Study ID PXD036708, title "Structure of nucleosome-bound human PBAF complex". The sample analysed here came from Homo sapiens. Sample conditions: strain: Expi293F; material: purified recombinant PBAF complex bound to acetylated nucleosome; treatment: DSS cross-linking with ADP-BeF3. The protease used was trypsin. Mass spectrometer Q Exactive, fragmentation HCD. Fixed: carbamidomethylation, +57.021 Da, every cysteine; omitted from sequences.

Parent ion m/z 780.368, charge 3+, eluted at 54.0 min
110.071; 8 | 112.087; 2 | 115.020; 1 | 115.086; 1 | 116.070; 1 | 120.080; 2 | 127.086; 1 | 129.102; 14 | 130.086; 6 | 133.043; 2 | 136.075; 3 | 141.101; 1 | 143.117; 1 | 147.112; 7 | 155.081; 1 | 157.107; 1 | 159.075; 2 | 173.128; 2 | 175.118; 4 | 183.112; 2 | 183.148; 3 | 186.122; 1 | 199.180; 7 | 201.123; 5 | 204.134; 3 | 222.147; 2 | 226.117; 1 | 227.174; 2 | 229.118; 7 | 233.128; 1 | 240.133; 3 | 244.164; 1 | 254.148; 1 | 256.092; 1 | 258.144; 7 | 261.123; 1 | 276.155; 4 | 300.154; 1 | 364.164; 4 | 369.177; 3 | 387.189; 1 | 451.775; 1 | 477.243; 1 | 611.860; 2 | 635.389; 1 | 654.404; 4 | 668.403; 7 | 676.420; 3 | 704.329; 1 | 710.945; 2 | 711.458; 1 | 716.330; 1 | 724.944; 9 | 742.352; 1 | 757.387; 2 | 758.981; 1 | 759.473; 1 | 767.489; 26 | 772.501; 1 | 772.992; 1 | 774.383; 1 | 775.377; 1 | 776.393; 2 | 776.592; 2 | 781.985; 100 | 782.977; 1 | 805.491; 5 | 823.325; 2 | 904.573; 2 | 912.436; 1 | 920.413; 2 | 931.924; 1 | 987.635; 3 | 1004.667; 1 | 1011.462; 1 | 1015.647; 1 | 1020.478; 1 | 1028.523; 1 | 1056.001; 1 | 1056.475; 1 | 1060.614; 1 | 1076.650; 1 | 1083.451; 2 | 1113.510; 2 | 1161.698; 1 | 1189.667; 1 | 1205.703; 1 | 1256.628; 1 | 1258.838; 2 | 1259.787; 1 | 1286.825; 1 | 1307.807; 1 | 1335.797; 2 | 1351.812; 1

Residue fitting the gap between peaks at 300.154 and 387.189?
The residue matching the gap of 87.035 is serine (S), residue mass 87.032.

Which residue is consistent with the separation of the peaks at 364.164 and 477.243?
Measured gap 113.079 versus residue mass 113.084: a match to leucine or isoleucine (L/I).

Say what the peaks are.
* 112.09 = imm(R-NH3)
* 129.10 = y1-H2O
* 130.09 = y1-NH3
* 133.04 = imm(C(cam))
* 136.08 = imm(Y)
* 147.11 = y1
* 186.12 = y2-H2O
* 201.12 = a2
* 204.13 = y2
* 229.12 = b2
* 300.15 = b3
* 364.16 = y3
* 369.18 = b4-H2O
* 387.19 = b4
* 477.24 = y4
* 704.33 = y18+++
* 920.41 = y15++
* 931.92 = b16++
* 1011.46 = y17-H2O++
* 1020.48 = y17++
* 1056.00 = y18++
* 1083.45 = y9
* 1113.51 = y19++
* 1256.63 = b11

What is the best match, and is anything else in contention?
LDASILEDRDKPYACDICGK, high